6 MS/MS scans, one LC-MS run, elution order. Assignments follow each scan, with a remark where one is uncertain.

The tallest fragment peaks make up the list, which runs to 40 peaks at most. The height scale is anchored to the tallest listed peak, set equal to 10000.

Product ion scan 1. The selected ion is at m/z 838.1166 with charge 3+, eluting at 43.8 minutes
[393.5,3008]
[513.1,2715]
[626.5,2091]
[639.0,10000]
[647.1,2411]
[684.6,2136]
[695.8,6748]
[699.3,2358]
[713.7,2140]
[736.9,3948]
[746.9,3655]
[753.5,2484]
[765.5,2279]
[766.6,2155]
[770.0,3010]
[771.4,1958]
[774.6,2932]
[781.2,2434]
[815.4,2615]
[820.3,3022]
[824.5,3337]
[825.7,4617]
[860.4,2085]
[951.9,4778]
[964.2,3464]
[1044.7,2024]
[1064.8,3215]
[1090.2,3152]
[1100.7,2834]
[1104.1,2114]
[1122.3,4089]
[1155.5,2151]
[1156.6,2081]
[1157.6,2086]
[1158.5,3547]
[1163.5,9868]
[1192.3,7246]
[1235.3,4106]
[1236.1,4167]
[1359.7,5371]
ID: KALALLTISDHILTGEETTAEER via the M+1 peak (prob. 0.90)
Modified residues: none; Chemical formula: C108H183N29O39; Bond coverage: 8 of 22
Fragment matches:
639.0  b12 2+
695.8  b13 2+
736.9  b21 3+ or b14-H2O 2+
765.5  b15-H2O 2+ or y21-H2O 3+
771.4  y21 3+
774.6  b15 2+
951.9  y17 2+
964.2  y8
1064.8  y19 2+
1122.3  y10
1163.5  b11
1192.3  y22 2+
1235.3  y11

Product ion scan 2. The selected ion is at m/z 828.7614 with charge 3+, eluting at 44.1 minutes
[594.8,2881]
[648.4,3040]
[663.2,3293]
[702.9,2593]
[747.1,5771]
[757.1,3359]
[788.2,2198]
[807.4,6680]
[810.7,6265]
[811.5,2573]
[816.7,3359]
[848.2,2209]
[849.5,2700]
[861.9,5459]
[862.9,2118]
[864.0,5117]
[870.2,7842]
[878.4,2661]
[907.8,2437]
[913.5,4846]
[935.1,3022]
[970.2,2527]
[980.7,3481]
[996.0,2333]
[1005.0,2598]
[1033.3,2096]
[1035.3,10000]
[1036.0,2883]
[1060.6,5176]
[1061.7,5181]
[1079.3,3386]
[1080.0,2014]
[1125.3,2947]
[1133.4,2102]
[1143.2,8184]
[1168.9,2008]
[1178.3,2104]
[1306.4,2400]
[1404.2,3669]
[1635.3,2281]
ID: AFQPDVVIGTGGYVC[Carbamidomethyl]APVLYAASK via the M+1 peak (prob. 0.85)
Modified residues: carbamidomethylation on C15; Chemical formula: C114H175N27O33S; Bond coverage: 8 of 23
Fragment matches:
702.9  b14 2+
757.1  b7
807.4  y16 2+
848.2  y8
864.0  y17 2+
870.2  b8
913.5  y18 2+
1079.3  y10
1125.3  b22 2+ or b12-NH3
1133.4  y22 2+
1168.9  b23 2+
1178.3  y11

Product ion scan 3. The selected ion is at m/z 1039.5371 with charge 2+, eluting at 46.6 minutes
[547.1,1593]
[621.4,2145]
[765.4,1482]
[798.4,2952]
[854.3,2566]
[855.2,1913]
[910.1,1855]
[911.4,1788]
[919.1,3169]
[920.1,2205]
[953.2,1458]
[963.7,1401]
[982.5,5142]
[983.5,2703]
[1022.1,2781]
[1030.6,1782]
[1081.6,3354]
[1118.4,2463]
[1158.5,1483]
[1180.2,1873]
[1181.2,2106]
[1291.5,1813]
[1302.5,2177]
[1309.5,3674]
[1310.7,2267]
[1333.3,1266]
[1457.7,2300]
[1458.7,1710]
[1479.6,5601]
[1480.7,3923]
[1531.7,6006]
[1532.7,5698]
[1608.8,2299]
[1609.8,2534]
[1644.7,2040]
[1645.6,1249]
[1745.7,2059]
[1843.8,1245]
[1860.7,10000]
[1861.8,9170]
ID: IQEVEGIEVVAINDLTDAK, carrying a sodium ion in place of a proton (+21.982 Da) at an undetermined site (prob. 0.90)
Fragment matches:
547.1  y5
621.4  b5
854.3  y16 2+
910.1  y17-H2O 2+
919.1  y17 2+
1030.6  p-H2O 2+
1118.4  b10
1158.5  y11
1302.5  b12
1457.7  y14
1458.7  y14 M+1
1531.7  b14
1532.7  b14 M+1
1608.8  y15
1609.8  y15 M+1
1644.7  b15
1645.6  b15 M+1
1745.7  b16
1843.8  b17-NH3
1860.7  b17
1861.8  b17 M+1

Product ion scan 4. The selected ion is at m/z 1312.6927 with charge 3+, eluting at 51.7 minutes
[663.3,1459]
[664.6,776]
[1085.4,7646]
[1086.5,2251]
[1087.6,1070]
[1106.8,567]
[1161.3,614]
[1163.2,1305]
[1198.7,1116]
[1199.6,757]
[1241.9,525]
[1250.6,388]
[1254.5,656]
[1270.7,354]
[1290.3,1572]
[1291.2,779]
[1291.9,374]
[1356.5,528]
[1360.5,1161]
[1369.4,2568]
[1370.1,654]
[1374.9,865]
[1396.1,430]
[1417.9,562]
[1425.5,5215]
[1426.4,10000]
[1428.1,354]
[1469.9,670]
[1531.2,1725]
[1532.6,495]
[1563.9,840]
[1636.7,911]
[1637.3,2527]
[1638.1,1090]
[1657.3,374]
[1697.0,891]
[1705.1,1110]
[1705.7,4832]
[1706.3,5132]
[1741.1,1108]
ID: LVELAPADDVYNKPLHPYTESLLSAIPLPDPVYER via the M+1 peak (prob. 0.30) or LVELAPADDVYN[Deamidated]KPLHPYTESLLSAIPLPDPVYER (prob. 0.30)
Fragment matches, taking the likeliest candidate:
663.3  y5
1085.4  y9
1086.5  y9 M+1
1198.7  y10
1199.6  y10 M+1
1241.9  y33 3+
1290.3  b23 2+
1356.5  y12
1360.5  b25-H2O 2+ or b25-NH3 2+
1369.4  b25 2+
1425.5  b26 2+
1469.9  y13
1531.2  b28 2+
1563.9  y27 2+
1637.3  b30 2+
1657.3  y29 2+
1705.7  y30 2+
1741.1  y31 2+

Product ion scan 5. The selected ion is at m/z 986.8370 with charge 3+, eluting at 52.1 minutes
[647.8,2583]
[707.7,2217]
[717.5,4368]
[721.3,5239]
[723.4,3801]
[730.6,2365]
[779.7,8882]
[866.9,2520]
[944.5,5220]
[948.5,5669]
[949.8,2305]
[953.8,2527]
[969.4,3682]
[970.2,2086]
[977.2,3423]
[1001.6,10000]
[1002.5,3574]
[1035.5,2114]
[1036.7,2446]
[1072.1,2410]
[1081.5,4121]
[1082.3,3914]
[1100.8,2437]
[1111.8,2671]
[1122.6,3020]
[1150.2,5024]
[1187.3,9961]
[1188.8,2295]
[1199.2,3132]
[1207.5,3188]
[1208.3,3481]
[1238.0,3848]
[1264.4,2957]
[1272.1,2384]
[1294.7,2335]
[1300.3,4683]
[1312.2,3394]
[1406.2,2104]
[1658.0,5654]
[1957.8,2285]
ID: DMLAIDHASNDEFVVLSVGGAVADDLRK via the M+1 peak (prob. 0.99)
Modified residues: none; Chemical formula: C127H205N35O44S; Bond coverage: 14 of 27
Fragment matches:
647.8  b12-H2O 2+
717.5  y6
730.6  b13 2+
779.7  b14 2+
866.9  y25 3+
944.5  y9
948.5  y27 3+
1001.6  y10
1081.5  y21 2+
1100.8  y11
1150.2  y22 2+
1187.3  y12
1207.5  y23 2+
1264.4  y24 2+
1406.2  b27 2+

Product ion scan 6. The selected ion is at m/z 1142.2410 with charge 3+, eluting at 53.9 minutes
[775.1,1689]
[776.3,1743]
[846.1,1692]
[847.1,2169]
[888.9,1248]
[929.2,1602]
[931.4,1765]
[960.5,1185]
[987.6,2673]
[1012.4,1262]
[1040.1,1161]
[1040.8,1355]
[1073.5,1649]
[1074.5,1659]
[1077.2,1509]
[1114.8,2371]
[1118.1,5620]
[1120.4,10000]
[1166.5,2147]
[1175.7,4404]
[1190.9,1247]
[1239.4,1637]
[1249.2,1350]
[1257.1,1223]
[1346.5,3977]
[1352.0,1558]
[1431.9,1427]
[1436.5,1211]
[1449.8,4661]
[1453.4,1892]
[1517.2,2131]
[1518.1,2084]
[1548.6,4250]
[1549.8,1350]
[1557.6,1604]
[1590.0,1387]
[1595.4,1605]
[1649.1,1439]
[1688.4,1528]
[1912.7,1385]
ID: M[Oxidation]LEEGKGGIC[Carbamidomethyl]VGVKGDEVVFNDIIDTLENQK via the M+2 peak (prob. 0.90)
Modified residues: oxidation on M1 and carbamidomethylation on C10; Chemical formula: C146H240N38O52S2; Bond coverage: 10 of 30
Fragment matches:
775.1  y13 2+
847.1  y7
888.9  y15 2+ or b17 2+
931.4  b9
960.5  y8
987.6  b19 2+
1073.5  y9
1074.5  b10-NH3
1118.1  b21 2+
1166.5  y21 2+ or b22-H2O 2+
1175.7  b22 2+
1346.5  b13
1449.8  y12
1453.4  b27 2+
1517.2  y28 2+
1548.6  y13
1549.8  y13 M+1

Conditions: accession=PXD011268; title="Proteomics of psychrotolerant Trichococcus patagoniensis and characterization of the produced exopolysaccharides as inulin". organism=Trichococcus patagoniensis. The study examines cold adaptation in the psychrotolerant bacterium Trichococcus patagoniensis, which grows best at 30 °C but can grow below 0 °C and produces exopolysaccharide in the cold. Proteomes of cells grown at 0 °C and 30 °C were compared in quadruplicate cultures. Each sample was split into 4 gel slices, and the exopolysaccharide was characterised. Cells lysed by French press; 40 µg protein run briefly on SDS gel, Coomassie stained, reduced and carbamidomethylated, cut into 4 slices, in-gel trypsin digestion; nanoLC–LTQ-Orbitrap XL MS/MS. The sample: strain: DSM 18806T; material: cells; treatment: growth at 30 °C; extract: French press lysate, in-gel tryptic digest; fraction: gel slice c. The enzyme used for digestion was trypsin. Note that fragmentation was by CID. Fragment tolerance: 0.5 m/z.